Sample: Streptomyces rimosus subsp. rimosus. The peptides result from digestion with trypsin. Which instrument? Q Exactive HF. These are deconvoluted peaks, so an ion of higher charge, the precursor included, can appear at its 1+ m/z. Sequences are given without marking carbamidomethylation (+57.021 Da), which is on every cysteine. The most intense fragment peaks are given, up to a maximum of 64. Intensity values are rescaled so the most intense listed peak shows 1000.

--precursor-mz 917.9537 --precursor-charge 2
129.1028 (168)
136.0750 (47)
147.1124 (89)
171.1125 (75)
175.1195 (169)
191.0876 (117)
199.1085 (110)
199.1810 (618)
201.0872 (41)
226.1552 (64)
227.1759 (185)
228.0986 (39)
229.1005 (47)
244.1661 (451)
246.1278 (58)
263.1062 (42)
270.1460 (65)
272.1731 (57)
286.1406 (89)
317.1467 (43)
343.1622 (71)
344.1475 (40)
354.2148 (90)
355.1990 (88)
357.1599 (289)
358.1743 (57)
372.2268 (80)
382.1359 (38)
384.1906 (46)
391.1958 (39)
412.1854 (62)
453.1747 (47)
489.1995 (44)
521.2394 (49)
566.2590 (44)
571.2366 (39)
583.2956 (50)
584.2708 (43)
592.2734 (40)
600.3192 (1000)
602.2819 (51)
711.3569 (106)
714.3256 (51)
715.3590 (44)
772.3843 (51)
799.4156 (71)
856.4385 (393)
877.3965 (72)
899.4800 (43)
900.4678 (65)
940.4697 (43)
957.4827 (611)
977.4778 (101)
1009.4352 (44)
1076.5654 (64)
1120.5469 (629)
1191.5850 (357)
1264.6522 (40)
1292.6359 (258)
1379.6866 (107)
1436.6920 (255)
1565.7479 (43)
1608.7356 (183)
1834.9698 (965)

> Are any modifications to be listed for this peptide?
No modifications to list.

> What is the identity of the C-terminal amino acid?
K, that is, lysine.

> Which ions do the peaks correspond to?
147.1124 y1 +K | 244.1661 y2 +P | 372.2268 y3 +Q | 600.3192 y5 +PM | 799.4156 y7 +AQ | 856.4385 y8 +G | 957.4827 y9 +T | 1120.5469 y10 +Y | 1191.5850 y11 +A | 1292.6359 y12 +T | 1436.6920 y14 +GS | 1608.7356 y16 +GD | 227.1759 b2 +LI | 715.3590 b8 | 129.1028 y1-H2O | 226.1552 y2-H2O | 354.2148 y3-H2O | 355.1990 y3-NH3 | 583.2956 y5-NH3 | 711.3569 y6-NH3 | 199.1810 a2 | 171.1125 int. IG | 229.1005 int. PM | 286.1406 int. IGD | 317.1467 int. GSTA | 343.1622 int. IGDG | 357.1599 int. QPM | 358.1743 int. TGAQ | 136.0750 immonium Y

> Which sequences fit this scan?
LIGDGSTAYTGAQPMQPK (confidence 0.99)

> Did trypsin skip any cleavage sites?
No.

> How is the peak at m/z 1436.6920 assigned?
The ion y14 accounts for m/z 1436.6920: the last 14 residues (GSTAYTGAQPMQPK), charge 1+.

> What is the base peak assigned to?
m/z 600.3192 is assigned as y5, that is, the last 5 residues (PMQPK), charge 1+.